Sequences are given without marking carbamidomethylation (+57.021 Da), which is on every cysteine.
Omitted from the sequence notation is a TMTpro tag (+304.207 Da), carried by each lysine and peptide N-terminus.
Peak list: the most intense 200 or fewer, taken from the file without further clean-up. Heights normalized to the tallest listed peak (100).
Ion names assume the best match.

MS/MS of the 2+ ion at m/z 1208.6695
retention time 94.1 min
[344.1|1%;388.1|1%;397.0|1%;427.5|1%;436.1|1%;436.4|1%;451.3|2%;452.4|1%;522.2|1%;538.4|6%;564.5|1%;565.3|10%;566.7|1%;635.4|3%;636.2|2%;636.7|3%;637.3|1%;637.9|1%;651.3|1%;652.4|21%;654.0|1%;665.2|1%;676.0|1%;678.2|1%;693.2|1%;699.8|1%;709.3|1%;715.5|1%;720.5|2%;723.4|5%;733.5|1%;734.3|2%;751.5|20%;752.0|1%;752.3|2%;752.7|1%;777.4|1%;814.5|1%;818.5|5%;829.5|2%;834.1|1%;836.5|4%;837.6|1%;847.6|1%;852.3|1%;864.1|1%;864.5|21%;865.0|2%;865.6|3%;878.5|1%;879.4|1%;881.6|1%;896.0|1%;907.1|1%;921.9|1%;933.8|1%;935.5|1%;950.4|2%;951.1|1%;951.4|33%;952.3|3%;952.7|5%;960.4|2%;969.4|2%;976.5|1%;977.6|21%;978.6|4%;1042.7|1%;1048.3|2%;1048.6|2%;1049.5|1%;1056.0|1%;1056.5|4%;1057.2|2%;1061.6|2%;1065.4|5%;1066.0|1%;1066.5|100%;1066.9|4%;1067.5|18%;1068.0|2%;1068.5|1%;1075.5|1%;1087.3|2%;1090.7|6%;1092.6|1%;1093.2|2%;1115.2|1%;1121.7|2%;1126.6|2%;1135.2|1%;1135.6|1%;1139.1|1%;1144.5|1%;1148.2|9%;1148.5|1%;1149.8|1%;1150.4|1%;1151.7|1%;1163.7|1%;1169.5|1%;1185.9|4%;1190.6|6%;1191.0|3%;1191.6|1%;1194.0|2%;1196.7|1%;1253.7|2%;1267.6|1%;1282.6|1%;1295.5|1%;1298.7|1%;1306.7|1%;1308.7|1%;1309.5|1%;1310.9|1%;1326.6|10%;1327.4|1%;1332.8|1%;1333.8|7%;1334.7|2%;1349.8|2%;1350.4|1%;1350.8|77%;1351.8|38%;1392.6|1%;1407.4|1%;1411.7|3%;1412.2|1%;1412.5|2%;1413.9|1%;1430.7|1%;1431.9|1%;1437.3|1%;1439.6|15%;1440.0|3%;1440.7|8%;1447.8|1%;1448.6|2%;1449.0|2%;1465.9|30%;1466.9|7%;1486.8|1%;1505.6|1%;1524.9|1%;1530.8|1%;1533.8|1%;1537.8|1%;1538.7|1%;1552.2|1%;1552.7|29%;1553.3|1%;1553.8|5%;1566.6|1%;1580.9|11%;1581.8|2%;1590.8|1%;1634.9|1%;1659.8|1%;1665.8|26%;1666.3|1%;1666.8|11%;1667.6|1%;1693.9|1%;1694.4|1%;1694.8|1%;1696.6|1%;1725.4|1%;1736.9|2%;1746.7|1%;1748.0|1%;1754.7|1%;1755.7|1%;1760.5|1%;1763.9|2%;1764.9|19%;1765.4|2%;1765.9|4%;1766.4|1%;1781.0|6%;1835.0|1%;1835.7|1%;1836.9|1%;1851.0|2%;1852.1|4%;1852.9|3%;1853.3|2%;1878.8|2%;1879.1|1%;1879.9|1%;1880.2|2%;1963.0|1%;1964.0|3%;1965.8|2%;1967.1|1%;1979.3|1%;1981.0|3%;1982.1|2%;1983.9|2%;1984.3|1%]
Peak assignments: 451.3 -> y1, 538.4 -> y2, 652.4 -> y3, 751.5 -> y4, 864.5 -> y5, 977.6 -> y6, 1090.7 -> y7, 1350.8 -> y9, 1465.9 -> y10, 1580.9 -> y11, 1781.0 -> y13, 1852.1 -> y14, 1981.0 -> y15, 565.3 -> b2, 723.4 -> b4, 836.5 -> b5, 951.4 -> b6, 1066.5 -> b7, 1326.6 -> b9, 1439.6 -> b10, 1552.7 -> b11, 1665.8 -> b12, 1764.9 -> b13, 1878.8 -> b14, 635.4 -> y3-17, 734.3 -> y4-17, 1333.8 -> y9-17, 1964.0 -> y15-17, 818.5 -> b5-18, 1048.3 -> b7-18, 1411.7 -> a10, 452.4 -> y1 isotope, 837.6 -> b5 isotope, 952.3 -> b6 isotope, 978.6 -> y6 isotope, 1327.4 -> b9 isotope, 1334.7 -> y9-17 isotope, 1351.8 -> y9 isotope, 1466.9 -> y10 isotope, 1581.8 -> y11 isotope, 1852.9 -> y14 isotope, 1982.1 -> y15 isotope
Candidates, best first:
* MEASLDDPYILIVNSK: almost certain
Modified residues: only the fixed ones
Chemical formula: C96[13C]14H180N20[15N]4O33S
Cleavages seen: 14 of 15
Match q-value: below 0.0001
Measured neutral mass: 2415.324 Da
Order not fixed by the main ion series: P8-Y9

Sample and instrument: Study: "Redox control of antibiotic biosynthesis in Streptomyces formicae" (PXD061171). The sample was taken from Streptomyces formicae. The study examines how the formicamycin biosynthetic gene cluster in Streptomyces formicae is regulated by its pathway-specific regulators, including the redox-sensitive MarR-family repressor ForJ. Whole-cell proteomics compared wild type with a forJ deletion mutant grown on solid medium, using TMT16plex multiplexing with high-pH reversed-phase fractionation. Sample conditions: material: whole-cell biomass; medium: SFM agar; time: 5 days growth. The digest was prepared with trypsin. The spectra come from Orbitrap Eclipse, and fragmentation was by CID. Low-resolution MS/MS; allow 0.5 m/z on fragment masses.